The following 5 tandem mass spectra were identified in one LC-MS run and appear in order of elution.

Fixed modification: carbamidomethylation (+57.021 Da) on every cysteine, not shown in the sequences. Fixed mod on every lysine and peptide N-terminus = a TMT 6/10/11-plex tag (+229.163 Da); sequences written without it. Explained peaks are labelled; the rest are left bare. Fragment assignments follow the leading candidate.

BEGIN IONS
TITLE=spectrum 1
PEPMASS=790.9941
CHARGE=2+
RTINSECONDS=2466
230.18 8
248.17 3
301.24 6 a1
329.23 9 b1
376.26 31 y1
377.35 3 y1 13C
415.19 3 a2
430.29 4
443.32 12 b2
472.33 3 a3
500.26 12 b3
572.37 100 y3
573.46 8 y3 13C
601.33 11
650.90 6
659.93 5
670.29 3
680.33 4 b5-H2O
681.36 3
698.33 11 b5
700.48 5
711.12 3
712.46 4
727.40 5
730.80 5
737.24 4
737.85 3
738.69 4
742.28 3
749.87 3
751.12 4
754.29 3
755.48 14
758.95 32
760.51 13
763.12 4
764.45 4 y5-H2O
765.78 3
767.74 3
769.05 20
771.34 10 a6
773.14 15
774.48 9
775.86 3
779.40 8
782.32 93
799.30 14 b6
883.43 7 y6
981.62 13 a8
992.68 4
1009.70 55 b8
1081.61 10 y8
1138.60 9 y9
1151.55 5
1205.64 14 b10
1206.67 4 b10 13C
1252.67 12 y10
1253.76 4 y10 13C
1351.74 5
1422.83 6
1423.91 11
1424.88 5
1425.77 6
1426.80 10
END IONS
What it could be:
1. VNGPTTPIPVK | 99%
Elemental formula: C67[13C]8H127N15[15N]2O19 | Intensity explained: 50%

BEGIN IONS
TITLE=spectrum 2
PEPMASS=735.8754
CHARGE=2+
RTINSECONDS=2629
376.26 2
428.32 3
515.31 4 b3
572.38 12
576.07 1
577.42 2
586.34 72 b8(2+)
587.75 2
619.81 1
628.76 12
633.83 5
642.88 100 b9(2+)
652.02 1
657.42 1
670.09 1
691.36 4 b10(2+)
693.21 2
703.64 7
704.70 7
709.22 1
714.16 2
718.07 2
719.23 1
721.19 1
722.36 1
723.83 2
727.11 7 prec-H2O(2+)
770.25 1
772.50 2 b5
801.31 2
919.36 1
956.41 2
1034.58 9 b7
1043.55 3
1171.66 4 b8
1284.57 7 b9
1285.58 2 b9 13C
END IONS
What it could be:
1. IGDQEFDHLPA | 99%
Elemental formula: C63[13C]4H100N15[15N]O21 | Intensity explained: 73%

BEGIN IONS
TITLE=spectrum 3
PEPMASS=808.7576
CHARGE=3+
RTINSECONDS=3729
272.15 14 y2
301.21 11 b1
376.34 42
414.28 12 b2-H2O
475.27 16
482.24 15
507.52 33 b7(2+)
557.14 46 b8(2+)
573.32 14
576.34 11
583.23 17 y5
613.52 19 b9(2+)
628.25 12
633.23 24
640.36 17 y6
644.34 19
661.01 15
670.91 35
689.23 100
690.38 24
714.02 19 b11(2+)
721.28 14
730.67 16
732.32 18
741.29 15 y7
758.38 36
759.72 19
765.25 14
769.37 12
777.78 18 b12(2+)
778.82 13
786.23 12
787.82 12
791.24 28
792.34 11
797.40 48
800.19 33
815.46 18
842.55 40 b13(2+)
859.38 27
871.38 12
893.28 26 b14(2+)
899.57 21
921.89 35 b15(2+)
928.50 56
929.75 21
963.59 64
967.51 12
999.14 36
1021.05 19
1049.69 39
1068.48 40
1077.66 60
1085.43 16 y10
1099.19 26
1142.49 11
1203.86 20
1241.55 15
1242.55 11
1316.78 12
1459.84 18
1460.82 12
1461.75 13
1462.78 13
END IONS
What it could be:
1. AMMHALEVLNSQETGPTLPR | 99%
Elemental formula: C101[13C]4H175N28[15N]O32S2 | Intensity explained: 22%

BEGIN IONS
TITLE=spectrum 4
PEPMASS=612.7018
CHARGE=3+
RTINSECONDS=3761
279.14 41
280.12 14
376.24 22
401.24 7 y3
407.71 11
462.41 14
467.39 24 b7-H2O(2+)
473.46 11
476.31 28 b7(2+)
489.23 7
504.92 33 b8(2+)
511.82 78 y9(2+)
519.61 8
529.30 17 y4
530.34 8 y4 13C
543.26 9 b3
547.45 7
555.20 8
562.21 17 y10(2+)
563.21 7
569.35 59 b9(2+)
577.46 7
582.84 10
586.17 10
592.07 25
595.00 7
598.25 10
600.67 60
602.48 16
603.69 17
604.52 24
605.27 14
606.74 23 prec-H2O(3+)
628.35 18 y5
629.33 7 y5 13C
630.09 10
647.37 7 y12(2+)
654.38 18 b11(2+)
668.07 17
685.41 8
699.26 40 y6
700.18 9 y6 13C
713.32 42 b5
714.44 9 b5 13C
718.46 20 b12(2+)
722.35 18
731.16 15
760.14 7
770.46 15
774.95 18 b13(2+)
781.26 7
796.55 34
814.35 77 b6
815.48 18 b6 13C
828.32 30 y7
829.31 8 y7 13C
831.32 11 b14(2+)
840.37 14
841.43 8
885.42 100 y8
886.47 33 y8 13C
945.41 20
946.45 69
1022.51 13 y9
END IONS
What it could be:
1. SLLGLTHGEAVQLLR | 99%
Elemental formula: C79[13C]4H143N22[15N]O23 | Intensity explained: 57%

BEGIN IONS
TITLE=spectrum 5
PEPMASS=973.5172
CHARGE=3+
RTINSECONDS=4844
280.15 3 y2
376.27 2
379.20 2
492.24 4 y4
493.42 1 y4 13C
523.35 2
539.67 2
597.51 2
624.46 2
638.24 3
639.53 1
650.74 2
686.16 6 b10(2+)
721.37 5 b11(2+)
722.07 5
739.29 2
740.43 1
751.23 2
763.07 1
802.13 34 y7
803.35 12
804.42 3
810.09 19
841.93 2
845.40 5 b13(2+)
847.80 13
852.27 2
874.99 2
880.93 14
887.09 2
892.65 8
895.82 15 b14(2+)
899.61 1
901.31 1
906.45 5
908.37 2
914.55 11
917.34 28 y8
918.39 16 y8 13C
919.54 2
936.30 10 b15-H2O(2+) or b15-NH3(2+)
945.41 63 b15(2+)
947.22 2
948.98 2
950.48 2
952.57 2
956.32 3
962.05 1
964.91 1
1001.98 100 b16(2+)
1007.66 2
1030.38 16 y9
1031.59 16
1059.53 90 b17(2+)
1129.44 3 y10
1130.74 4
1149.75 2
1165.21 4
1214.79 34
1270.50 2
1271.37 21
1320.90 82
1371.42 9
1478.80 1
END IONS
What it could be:
1. LYLVRPEQAAACSTVLDPNVLVTC | 99%
Elemental formula: C125[13C]4H213N32[15N]O39S2 | Intensity explained: 56%

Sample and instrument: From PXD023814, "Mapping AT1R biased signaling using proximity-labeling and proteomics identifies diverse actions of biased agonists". In terms of species, the sample is from Homo sapiens. Conditions of this sample: material: cells (streptavidin-enriched proximity-labeled proteins); genotype: doxycycline-inducible AT1R-APEX overexpression; extract: biotin-streptavidin enrichment; method: TMT multiplexed labeling, Orbitrap. Enzymatic digestion was performed using trypsin. The method of fragmentation was CID. Expect fragment mass errors of up to 0.5 m/z.